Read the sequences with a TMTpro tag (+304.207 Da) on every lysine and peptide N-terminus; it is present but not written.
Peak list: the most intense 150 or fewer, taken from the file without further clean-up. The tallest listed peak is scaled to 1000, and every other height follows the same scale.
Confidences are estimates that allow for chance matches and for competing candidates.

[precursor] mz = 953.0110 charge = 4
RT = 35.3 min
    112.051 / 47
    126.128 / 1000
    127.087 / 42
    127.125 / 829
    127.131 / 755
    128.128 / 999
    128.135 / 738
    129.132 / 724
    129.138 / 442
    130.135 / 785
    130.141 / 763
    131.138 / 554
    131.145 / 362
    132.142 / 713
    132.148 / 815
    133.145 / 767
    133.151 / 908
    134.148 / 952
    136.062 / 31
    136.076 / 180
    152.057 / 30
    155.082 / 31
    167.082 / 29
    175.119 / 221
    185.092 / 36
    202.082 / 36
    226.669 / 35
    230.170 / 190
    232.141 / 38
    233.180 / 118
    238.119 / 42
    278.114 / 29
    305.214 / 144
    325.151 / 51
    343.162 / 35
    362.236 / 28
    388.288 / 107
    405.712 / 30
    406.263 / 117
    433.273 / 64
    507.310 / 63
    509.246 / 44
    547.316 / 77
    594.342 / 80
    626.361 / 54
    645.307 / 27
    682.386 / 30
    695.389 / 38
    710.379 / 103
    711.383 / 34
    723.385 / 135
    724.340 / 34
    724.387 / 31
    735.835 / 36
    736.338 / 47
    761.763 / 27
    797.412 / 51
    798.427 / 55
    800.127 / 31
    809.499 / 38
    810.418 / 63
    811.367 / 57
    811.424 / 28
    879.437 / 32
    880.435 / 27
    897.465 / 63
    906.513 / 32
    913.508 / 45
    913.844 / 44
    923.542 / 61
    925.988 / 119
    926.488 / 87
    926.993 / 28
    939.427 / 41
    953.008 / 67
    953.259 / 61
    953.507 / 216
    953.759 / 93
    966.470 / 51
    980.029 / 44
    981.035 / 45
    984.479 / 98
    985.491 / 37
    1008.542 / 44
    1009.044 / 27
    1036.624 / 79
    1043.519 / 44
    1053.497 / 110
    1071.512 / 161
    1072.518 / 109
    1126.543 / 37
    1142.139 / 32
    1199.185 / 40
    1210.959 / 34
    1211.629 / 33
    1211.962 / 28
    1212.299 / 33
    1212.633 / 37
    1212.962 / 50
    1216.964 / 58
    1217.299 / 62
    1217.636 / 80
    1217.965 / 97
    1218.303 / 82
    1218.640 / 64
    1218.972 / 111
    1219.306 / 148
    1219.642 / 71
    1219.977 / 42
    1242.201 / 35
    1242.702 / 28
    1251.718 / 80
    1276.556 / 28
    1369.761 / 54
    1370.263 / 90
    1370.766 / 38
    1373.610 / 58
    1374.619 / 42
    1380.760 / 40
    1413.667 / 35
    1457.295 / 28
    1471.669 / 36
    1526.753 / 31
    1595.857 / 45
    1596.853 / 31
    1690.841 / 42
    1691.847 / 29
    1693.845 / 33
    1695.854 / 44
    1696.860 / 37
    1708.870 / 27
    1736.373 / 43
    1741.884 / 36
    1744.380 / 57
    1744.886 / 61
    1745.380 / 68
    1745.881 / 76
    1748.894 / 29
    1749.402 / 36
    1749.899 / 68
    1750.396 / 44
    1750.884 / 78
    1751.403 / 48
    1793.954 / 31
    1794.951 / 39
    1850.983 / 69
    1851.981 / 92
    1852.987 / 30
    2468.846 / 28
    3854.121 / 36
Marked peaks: y1 175.12; y4 809.50; y5 923.54; y6 1036.62; y8 1251.72; y8^2 626.36; y9 1380.76; y11 1595.86; y11^2 798.43; y13 1793.95; y14 1850.98; y14^2 925.99; y15^2 1142.14; y15^3 761.76; y17^2 1242.20; y20^2 1369.76; y20^3 913.51; b1 406.26; b2 507.31; b3 594.34; b4 723.39; b5 810.42; b7 984.48; b8 1071.51; b12 1413.67; b13 1526.75; b14^2 980.03; b15^2 1008.54; y5-NH3 906.51; b6-H2O 879.44; b7-H2O 966.47; b8-H2O 1053.50; a4 695.39; a8 1043.52; precursor^4 953.01; internal GP-CO 127.09; internal GP 155.08; internal SP-H2O 167.08; internal SP 185.09; internal SPSA 343.16; cleaved tag 305.21; reporter ion 126.13; reporter ion 127.13; reporter ion 127.13; reporter ion 128.13; reporter ion 128.14; reporter ion 129.13; reporter ion 129.14; reporter ion 130.14; reporter ion 130.14; reporter ion 131.14; reporter ion 131.15; reporter ion 132.14; reporter ion 132.15; reporter ion 133.15; reporter ion 133.15; reporter ion 134.15; b4 M+1 724.39; b5 M+1 811.42; b6-H2O M+1 880.44; y20^3 M+1 913.84; y14^2 M+1 926.49; y14^2 M+2 926.99; precursor^4 M+1 953.26; precursor^4 M+2 953.51; precursor^4 M+3 953.76; b7 M+1 985.49; b15^2 M+1 1009.04; b8 M+1 1072.52; y17^2 M+1 1242.70; y20^2 M+1 1370.26; y20^2 M+2 1370.77; y11 M+1 1596.85; y13 M+1 1794.95; y14 M+1 1851.98; y14 M+2 1852.99
Candidate: TTSESSSSPSASLKGPTSQESQLNAMKR
Conf.: secure
Other candidates: none found
PTMs: only the fixed ones; Theoretical neutral mass: 3808.0094 Da; Explained intensity: 80%; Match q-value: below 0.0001; Taxon: Homo sapiens; Residues the ladder does not order: P9-A11, P16-T17, S18-Q19, S21-Q22, A25-K27

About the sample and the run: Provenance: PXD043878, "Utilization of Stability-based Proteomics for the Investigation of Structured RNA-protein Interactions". The sample was obtained from Homo sapiens. Conditions of this sample: strain: LNCaP; material: nuclear lysate. Digestion of the proteins employed trypsin. Which instrument and fragmentation? Orbitrap Exploris 480 and HCD.